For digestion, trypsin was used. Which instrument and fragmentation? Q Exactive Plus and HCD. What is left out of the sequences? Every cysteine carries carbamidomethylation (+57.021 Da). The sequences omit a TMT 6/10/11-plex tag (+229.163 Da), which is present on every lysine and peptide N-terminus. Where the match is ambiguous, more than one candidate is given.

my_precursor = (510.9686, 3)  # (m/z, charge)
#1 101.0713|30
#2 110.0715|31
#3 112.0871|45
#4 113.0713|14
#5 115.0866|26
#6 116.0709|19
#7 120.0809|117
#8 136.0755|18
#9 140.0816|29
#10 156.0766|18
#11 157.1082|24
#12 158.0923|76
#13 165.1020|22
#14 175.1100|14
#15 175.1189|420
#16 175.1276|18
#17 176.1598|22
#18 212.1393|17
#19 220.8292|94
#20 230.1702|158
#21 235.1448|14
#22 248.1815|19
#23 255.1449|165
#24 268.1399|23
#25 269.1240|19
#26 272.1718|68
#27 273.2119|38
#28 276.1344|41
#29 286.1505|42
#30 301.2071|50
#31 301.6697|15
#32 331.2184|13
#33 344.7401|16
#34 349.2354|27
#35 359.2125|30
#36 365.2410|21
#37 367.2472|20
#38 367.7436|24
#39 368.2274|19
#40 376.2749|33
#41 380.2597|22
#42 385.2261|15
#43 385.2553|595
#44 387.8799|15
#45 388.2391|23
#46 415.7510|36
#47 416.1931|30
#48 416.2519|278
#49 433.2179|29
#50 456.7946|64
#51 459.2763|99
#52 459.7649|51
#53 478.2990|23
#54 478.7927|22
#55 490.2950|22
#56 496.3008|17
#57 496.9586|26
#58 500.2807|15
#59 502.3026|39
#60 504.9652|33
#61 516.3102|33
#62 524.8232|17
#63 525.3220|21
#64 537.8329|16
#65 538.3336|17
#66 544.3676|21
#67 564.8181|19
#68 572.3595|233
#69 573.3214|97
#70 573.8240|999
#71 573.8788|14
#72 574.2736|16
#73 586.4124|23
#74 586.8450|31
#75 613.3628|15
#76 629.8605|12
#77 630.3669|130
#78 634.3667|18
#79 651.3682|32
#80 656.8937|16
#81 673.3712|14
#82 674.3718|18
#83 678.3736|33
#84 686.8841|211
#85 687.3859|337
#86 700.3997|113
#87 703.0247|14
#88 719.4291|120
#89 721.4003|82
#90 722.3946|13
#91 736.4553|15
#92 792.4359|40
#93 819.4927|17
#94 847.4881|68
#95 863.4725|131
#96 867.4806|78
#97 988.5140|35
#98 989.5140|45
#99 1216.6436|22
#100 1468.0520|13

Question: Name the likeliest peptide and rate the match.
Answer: EKDSLDLPR
Assignment confidence: 99%
Other candidates: n/a

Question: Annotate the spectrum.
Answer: 112.09 imm(R-NH3); 157.11 y1-H2O; 158.09 y1-NH3; 175.12 y1; 230.17 whole tag; 255.14 y2-NH3; 272.17 y2; 331.22 a1; 359.21 b1; 367.25 y3-H2O; 368.23 y3-NH3; 385.26 y3; 416.25 b3(2+); 459.76 b4(2+); 500.28 y4; 504.97 precursor-H2O(3+); 516.31 b5(2+); 564.82 b6-H2O(2+); 573.82 b6(2+); 586.85 y8(2+); 613.36 y5; 630.37 b7(2+); 700.40 y6

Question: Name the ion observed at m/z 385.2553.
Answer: The signal at m/z 385.2553 corresponds to y3, namely the last 3 residues (LPR), charge 1+.

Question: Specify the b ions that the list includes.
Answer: b1, b3, b4, b5, b6 and b7.